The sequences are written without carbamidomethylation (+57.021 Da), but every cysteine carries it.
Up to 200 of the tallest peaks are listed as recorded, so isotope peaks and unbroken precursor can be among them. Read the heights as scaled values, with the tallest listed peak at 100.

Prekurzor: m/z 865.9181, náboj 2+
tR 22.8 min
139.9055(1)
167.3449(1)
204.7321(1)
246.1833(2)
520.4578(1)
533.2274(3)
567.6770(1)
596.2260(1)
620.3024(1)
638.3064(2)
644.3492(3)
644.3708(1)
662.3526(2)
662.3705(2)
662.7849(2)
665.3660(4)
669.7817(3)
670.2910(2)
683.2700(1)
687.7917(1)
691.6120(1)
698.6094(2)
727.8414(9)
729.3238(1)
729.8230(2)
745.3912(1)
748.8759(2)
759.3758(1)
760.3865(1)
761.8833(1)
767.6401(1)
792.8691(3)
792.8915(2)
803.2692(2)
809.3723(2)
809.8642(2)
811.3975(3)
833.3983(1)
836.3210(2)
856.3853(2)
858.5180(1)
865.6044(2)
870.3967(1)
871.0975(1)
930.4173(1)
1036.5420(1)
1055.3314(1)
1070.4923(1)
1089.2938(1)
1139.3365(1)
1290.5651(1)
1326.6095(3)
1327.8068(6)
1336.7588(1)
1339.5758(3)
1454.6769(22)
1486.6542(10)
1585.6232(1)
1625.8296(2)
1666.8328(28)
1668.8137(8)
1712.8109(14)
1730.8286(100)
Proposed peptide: LYKQEM[Oxidation]YDHNFVK
Est. probability: 99%
Close rivals: none
Formula: C79H115N19O23S | Calculated monoisotopic mass: 1729.8134 Da | Mass error: +4.8 ppm | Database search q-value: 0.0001 | Source protein: RHS repeat protein (D1632_15390, A0A3M7L862) | Residues whose order the peaks leave open: L1-Y2, K3-E5, H9-N10
Labelled peaks: y2 (246.18); y5 (644.35); b5 (662.35); b10(2+) (669.78); y11(2+) (727.84); b6-CH4SO (745.39); y6 (759.38); b12(2+) (792.87); b6 (809.37); y11 (1454.68); parent (1730.83)

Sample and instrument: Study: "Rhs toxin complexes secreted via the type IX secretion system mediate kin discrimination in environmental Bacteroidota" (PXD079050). The sample originates from Chryseobacterium nematophagum. Experimental condition: material: culture supernatant (secreted proteins); genotype: wild type; time: overnight culture; extract: TCA precipitation. Digested with trypsin. Mass spectrometer used: timsTOF HT.